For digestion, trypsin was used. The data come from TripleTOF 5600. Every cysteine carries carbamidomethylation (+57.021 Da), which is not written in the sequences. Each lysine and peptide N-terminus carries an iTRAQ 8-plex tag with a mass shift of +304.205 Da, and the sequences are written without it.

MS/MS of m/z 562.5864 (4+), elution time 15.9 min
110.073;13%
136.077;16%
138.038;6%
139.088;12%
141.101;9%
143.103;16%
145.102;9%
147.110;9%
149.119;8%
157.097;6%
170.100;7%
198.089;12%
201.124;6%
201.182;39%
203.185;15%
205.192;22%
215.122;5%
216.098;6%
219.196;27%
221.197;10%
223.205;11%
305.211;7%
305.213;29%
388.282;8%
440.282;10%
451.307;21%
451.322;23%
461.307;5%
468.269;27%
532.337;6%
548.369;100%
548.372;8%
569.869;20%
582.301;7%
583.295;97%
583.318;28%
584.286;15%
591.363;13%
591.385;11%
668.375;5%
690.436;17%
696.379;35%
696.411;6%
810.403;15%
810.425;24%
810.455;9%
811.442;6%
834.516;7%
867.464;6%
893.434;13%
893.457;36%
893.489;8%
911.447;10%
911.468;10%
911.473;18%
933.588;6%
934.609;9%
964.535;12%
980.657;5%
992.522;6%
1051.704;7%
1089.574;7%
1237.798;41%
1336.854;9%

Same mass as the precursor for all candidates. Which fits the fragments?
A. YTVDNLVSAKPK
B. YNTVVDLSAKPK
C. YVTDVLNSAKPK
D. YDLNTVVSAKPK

Candidate D.

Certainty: confident
Assignments: {"136.08": "imm. Y", "305.21": "tag ion", "440.28": "a1", "451.32": "y1", "468.27": "b1", "548.37": "y2", "569.87": "y5++", "583.30": "b2", "668.38": "a3", "690.44": "int. VSAK", "696.38": "b3", "810.43": "b4", "893.46": "b5-H2O", "911.47": "b5", "980.66": "y3", "992.52": "b6-H2O", "1051.70": "y4", "1237.80": "y6", "1336.85": "y7"}